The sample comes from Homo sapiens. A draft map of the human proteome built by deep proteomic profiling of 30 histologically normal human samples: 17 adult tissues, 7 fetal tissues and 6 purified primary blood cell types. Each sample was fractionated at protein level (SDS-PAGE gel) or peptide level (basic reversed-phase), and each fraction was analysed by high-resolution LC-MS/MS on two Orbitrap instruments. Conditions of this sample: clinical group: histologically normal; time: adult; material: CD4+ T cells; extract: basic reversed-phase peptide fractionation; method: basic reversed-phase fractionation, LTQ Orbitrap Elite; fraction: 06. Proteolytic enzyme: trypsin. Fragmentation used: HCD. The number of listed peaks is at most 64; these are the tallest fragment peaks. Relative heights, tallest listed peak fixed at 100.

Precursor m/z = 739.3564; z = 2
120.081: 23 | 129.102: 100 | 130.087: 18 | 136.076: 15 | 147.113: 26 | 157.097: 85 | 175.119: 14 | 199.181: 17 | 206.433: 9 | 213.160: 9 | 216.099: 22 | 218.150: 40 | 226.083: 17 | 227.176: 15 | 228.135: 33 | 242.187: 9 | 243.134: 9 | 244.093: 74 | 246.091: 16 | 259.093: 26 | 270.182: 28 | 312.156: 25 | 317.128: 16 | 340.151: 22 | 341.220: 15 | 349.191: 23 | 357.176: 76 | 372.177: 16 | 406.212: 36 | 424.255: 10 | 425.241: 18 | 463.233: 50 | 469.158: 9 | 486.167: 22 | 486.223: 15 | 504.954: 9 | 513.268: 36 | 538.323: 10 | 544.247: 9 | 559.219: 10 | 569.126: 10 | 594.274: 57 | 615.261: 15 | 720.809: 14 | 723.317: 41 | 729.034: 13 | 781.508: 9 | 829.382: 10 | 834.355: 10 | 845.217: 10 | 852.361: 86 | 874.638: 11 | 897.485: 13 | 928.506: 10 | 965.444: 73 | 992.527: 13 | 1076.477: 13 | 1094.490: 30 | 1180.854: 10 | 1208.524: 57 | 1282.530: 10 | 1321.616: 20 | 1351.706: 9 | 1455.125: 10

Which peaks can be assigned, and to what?
y1: 147.113
y2: 218.150
y3: 349.191
y4: 406.212
y5: 463.233
y6: 594.274
y7: 723.317
y8: 852.361
y9: 965.444
y10: 1094.490
y11: 1208.524
y12: 1321.616
b1: 157.097
b2: 270.182
b4: 513.268
y1-17: 130.087
y8-18: 834.355
y10-18: 1076.477
a1: 129.102
a2: 242.187
int(NE-28): 216.099
int(NE-18): 226.083
int(IN): 228.135
int(EI): 243.134
int(NE): 244.093
int(MGG): 246.091
int(EE): 259.093
int(GGMA): 317.128
int(INE): 357.176
int(EIE): 372.177
int(NEIE): 486.223

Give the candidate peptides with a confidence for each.
  [Carbamyl]-LINEIEEMGGMAK [0.99]